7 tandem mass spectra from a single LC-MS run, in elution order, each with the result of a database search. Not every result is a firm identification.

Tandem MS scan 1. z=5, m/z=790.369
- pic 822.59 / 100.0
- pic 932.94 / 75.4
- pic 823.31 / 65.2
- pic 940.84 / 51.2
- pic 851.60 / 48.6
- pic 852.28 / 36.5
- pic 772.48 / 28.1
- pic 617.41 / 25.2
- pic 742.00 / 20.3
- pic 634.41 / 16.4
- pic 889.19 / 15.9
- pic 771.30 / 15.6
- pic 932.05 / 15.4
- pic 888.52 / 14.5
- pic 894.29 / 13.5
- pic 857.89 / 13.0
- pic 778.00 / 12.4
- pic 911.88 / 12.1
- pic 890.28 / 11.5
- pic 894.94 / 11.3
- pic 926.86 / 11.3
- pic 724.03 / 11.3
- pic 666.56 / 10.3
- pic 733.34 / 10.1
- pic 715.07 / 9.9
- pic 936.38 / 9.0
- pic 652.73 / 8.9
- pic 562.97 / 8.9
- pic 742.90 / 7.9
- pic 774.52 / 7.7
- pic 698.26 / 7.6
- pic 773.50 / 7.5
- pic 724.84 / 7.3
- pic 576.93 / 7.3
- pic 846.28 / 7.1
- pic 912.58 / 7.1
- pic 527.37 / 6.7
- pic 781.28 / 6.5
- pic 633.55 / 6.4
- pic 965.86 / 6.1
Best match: TSDSEEKM(ox)EVDQSPPEAGDNKVEKPSQGALDQTVER via the M+1 peak
Probability: 0.25
Peak assignments: y(23)+++ (822.59) | y(24)+++ (851.60) | y(26)+++ (932.94) | b(9)++ (527.37) | b(10)++ (576.93) | b(11)++ (634.41) | b(12)++ (698.26) | b(13)++ (742.00) | y(13)++ or y(20)+++ (715.07)

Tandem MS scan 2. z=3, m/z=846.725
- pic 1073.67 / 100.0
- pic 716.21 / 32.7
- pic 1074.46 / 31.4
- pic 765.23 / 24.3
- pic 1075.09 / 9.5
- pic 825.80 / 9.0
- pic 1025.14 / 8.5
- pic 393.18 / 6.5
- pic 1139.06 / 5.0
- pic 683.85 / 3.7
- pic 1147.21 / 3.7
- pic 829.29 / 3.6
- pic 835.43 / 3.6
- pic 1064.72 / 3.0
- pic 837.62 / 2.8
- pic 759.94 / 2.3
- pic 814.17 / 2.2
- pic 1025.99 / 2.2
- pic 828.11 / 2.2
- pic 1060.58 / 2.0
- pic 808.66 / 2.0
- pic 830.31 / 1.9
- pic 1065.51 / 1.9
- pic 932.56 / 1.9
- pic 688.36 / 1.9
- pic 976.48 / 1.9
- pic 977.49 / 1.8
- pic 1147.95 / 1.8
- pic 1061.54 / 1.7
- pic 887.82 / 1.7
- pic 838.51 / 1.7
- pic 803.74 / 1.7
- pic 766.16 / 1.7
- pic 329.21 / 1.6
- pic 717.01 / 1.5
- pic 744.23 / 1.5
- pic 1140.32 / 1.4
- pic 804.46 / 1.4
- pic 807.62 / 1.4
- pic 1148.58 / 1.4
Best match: NM(ox)MPPPNQRPSPDQPFPLSTDR
Probability: 0.60
Alternative assignments: NMM(ox)PPPNQRPSPDQPFPLSTDR (0.25)
Peak assignments, assuming the first: y(7)+ (835.43) | y(9)+ (1060.58) | y(18)++ (1025.14) | y(18)+++ (683.85) | y(19)++ (1073.67) | y(19)+++ (716.21) | y(20)++ (1139.06) | y(20)+++ (759.94) | b(3)+ (393.18) | y(19)-H2O++ (1064.72) | y(9)+ 13C (1061.54)

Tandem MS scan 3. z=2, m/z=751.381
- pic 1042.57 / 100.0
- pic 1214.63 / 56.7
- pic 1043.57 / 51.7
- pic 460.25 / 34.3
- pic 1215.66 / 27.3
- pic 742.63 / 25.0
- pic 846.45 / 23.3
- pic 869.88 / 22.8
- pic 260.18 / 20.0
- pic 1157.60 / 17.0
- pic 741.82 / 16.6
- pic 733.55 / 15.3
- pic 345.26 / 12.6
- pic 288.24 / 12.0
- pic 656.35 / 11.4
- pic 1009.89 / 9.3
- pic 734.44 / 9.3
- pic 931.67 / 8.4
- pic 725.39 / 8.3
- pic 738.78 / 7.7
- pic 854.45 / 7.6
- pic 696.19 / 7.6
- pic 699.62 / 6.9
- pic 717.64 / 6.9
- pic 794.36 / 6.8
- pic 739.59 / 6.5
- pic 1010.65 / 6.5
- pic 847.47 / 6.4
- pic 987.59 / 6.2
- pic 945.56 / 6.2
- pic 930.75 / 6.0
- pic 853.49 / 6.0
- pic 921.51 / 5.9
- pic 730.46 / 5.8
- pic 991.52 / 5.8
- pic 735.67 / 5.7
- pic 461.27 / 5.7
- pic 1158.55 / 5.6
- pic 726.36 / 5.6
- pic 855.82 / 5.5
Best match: C(pam)IGDPVSEDAVVVK
Probability: 0.70
Peak assignments: y(8)+ (846.45) | y(9)+ (945.56) | y(10)+ (1042.57) | y(11)+ (1157.60) | y(12)+ (1214.63) | b(2)+ (288.24) | b(4)+ (460.25) | b(6)+ (656.35) | b(9)+ (987.59) | b(7)-H2O+ (725.39) | b(8)-H2O+ (854.45) | a(2)+ (260.18) | y(3)+ or b(3)+ (345.26) | prec-H2O++ (742.63) | b(4)+ 13C (461.27) | y(8)+ 13C (847.47) | y(10)+ 13C (1043.57) | y(11)+ 13C (1158.55) | y(12)+ 13C (1215.66)

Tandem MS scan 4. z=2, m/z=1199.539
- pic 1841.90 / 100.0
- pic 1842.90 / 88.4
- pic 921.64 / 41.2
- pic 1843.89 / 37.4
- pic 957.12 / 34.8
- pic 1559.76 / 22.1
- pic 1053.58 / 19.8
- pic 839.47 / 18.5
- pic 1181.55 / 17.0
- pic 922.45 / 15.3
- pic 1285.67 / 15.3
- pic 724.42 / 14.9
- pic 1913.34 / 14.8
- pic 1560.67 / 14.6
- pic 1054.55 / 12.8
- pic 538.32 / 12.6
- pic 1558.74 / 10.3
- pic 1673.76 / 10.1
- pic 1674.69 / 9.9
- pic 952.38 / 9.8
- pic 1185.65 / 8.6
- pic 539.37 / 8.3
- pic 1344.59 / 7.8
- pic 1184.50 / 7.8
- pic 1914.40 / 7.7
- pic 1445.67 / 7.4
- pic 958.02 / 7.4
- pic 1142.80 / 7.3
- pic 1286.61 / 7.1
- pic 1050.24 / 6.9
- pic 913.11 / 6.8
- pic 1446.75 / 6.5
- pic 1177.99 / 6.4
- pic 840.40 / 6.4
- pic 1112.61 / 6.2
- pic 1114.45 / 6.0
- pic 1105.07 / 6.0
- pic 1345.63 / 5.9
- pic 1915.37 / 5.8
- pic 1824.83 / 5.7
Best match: LGQGEAPGGANC(cam)TMTLDSEDFVK via the M+1 peak
Probability: 0.95
Chemical formula: C99H157N27O38S2; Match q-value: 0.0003
Peak assignments: y(6)+ (724.42) | y(7)+ (839.47) | y(9)+ (1053.58) | y(10)+ (1184.50) | y(11)+ (1285.67) | y(13)+ (1559.76) | y(17)+ (1841.90) | y(17)++ (921.64) | y(18)++ (957.12) | y(20)++ (1050.24) | y(22)++ (1142.80) | b(12)+ (1112.61) | b(14)+ (1344.59) | b(16)+ (1558.74) | b(17)+ (1673.76) | y(17)-NH3+ (1824.83) | y(21)-H2O++ (1105.07) | b(6)-H2O+ (538.32) | a(13)+ (1185.65) | y(8)+ or b(11)+ (952.38) | y(7)+ 13C (840.40) | y(9)+ 13C (1054.55) | y(11)+ 13C (1286.61) | b(14)+ 13C (1345.63) | y(13)+ 13C (1560.67) | b(17)+ 13C (1674.69) | y(17)+ 13C (1842.90)

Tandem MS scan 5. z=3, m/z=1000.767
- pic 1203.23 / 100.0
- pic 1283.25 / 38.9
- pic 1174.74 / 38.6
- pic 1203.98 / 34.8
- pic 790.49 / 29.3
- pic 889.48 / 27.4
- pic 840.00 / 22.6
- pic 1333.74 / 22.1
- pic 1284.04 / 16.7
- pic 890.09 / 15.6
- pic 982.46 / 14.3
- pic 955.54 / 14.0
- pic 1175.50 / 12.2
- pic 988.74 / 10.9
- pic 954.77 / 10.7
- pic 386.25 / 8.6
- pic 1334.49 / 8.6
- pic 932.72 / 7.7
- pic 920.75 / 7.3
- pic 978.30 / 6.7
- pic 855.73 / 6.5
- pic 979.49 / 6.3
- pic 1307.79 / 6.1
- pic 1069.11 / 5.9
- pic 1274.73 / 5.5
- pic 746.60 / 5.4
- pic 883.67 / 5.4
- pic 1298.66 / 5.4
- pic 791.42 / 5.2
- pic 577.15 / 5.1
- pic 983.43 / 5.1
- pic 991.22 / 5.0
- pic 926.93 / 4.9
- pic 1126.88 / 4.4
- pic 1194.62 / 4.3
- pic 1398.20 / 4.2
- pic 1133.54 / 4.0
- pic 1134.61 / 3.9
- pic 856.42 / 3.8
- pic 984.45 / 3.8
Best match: GFETC(cam)GPNEVMVVSGC(cam)C(cam)HSGSTFIPGGR via the M+1 peak
Probability: 0.98
Chemical formula: C124H191N37O42S4; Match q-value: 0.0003
Peak assignments: y(4)+ (386.25) | y(15)++ (790.49) | y(16)++ (840.00) | y(18)++ (954.77) | y(20)++ (1069.11) | y(22)++ (1174.74) | y(23)++ (1203.23) | y(24)++ (1283.25) | y(25)++ (1333.74) | y(26)++ (1398.20) | y(26)+++ (932.72) | b(21)++ (1126.88) | b(24)++ (1307.79) | b(5)-H2O+ (577.15) | b(24)-H2O++ (1298.66) | y(17)++ or y(25)+++ (889.48)

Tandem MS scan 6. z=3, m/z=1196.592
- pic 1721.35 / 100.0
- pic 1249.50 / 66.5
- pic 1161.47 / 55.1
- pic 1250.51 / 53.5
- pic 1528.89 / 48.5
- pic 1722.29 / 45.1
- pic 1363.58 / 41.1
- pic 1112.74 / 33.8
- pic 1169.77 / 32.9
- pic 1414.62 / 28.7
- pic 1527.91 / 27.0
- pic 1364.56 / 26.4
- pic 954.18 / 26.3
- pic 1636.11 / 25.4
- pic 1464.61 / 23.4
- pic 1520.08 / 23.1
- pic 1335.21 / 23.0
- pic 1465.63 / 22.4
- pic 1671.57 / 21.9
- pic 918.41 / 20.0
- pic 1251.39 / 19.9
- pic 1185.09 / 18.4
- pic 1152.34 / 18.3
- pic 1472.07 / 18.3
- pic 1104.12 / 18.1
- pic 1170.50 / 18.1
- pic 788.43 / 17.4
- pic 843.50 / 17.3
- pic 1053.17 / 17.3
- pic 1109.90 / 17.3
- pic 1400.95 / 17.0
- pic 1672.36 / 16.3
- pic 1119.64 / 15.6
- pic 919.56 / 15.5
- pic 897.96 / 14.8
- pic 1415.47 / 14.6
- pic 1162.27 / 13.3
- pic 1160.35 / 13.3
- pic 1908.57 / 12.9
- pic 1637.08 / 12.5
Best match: DVFQAAGVPVKFEEIYLSETNPSM(ox)SAN(deam)LDTAVK
Probability: 0.35
Alternative assignments: DVFQAAGVPVKFEEIYLSETN(deam)PSM(ox)SANLDTAVK (0.25); DVFQAAGVPVKFEEIYLSETNPSM(ox)SANLDTAVK via the M+1 peak (0.10)
Peak assignments, assuming the first: y(25)++ (1400.95) | b(8)+ (788.43) | b(17)++ (954.18) | b(21)++ (1169.77) | b(24)++ (1335.21) | b(26)++ (1414.62) | b(27)++ (1472.07) | b(30)++ (1636.11) | b(31)++ (1671.57) | b(32)++ (1721.35) | b(19)-H2O++ (1053.17) | y(17)++ or b(16)++ (897.96) | b(20)++ or b(11)+ (1112.74)

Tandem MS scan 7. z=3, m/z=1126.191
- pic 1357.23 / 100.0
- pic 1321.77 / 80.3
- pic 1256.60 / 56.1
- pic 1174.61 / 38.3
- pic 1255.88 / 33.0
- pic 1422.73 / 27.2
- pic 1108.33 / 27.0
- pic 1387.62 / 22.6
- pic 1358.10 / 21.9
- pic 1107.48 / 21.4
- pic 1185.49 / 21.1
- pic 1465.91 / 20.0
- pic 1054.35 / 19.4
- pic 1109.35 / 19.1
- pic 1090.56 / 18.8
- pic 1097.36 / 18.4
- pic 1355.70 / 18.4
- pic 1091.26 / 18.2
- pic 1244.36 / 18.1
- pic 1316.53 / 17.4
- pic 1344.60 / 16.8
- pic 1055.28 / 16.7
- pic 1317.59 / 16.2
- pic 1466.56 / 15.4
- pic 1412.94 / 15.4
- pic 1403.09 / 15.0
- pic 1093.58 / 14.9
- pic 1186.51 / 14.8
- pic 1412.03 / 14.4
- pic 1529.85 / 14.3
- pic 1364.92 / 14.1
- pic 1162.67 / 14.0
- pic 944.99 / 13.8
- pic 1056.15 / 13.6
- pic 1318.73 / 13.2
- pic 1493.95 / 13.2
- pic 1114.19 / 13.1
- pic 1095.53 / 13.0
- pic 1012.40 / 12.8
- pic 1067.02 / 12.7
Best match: C(cam)SKPVIAAVN(deam)GFALGGGC(cam)EVAMMC(cam)DIIYAGDK via the M+1 peak
Probability: 0.85
Chemical formula: C144H231N37O46S5
Peak assignments: y(9)+ (1054.35) | y(10)+ (1185.49) | y(12)+ (1387.62) | b(26)++ (1355.70) | b(27)++ (1412.03) | b(28)++ (1493.95) | y(11)+ or b(13)+ (1316.53) | y(27)++ or b(27)-H2O++ (1403.09) | y(10)+ 13C (1186.51)

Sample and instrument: The sample was prepared from Magallana gigas. The sample: material: gill mitochondria; extract: phosphoprotein-enriched mitochondrial proteins. The protease here was trypsin. Which fragmentation method? CID. Fragments were measured at unit resolution, so match them within 0.5 m/z.